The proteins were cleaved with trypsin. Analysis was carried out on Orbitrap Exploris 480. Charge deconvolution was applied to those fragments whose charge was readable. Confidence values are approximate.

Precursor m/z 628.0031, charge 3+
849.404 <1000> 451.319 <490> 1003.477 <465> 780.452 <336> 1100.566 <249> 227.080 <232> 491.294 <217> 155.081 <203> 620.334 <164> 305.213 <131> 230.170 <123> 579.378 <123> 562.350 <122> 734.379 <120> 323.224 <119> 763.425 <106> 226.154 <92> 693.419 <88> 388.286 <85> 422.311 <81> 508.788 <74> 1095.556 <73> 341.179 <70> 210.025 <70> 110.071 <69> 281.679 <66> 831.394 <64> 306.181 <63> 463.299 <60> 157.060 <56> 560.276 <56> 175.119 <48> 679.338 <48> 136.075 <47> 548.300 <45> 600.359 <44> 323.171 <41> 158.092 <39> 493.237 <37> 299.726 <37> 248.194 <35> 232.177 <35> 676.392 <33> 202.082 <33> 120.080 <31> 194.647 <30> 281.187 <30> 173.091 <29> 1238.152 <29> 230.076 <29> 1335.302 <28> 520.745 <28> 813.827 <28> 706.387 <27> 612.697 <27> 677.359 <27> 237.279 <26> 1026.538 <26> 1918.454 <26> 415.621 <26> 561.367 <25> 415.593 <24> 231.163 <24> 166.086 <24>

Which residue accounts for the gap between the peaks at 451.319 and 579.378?
The spacing comes out at 128.059. That corresponds to glutamine (Q), residue mass 128.059.

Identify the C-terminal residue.
Lysine, symbol K.

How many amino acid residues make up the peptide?
12 residues long.

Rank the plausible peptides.
(+304.21)-WEGGDPGVSNQK(+304.21)
Probability correct: 99%

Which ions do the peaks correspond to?
int PG (155.08), int SN (202.08), int GGD (230.08), y2-17^2 (281.68), tag ion (305.21), int PGVS (341.18), y1 (451.32), a1 (463.30), b1 (491.29), y7-17^2 (508.79), y2-18 (561.37), y2-17 (562.35), y2 (579.38), b2 (620.33), y3-17 (676.39), b3 (677.36), y3 (693.42), a4 (706.39), b4 (734.38), y4-17 (763.43), y4 (780.45), b5-18 (831.39), b5 (849.40), b7 (1003.48)

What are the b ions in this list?
b1, b2, b3, b4, b5 and b7.

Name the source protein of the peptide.
Heat shock 70 kDa protein 12A (Hspa12a, A0A8I6A691), residues 103 to 114; number of other genes with the same peptide: 1.

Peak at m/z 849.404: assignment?
mz=849.404; ion=b5; description=the first 5 residues (WEGGD), charge 1+